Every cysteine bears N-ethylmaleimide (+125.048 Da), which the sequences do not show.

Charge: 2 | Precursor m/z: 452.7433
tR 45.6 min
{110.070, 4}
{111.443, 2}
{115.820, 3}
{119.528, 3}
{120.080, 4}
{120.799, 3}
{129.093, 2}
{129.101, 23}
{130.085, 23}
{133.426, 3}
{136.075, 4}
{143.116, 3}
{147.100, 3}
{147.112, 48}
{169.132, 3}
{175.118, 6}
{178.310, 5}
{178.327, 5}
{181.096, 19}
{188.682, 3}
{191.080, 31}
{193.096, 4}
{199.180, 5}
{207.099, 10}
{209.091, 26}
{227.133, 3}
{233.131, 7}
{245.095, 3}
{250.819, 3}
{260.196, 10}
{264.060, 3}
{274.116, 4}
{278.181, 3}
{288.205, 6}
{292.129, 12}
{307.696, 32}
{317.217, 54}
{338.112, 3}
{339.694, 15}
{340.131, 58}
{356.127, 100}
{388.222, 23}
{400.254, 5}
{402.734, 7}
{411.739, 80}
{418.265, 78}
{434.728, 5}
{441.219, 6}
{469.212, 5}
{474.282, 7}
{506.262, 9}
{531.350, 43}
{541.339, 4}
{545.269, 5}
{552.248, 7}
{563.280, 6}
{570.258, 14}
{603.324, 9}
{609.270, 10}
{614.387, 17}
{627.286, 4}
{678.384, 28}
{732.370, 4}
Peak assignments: 147.112 (y1); 260.196 (y2); 317.217 (y3); 418.265 (y4); 531.350 (y5); 678.384 (y6); 339.694 (y6++); 388.222 (y7++); 129.101 (y1-H2O); 130.085 (y1-NH3); 400.254 (y4-H2O); 614.387 (y6-CH4SO); 307.696 (y6-CH4SO++); 209.091 (b2-H2O); 356.127 (b3-H2O); 469.212 (b4-H2O); 570.258 (b5-H2O); 245.095 (int PM[Oxidation])
Call: EPM[Oxidation]LTGLK
Estimated probability: 99%
Theoretical neutral mass: 903.4736 Da | Precursor mass error: -1.7 ppm | Explained intensity: 58% | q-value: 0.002

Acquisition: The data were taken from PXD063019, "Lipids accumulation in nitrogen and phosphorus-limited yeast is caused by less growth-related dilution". Species listed for the study: Yarrowia lipolytica and Rhodotorula toruloides. Conditions of this sample: strain: IFO0880; material: cells; method: label-free data-dependent acquisition, Orbitrap Fusion Lumos. The sample was digested using trypsin. The technique used to fragment the peptides was HCD.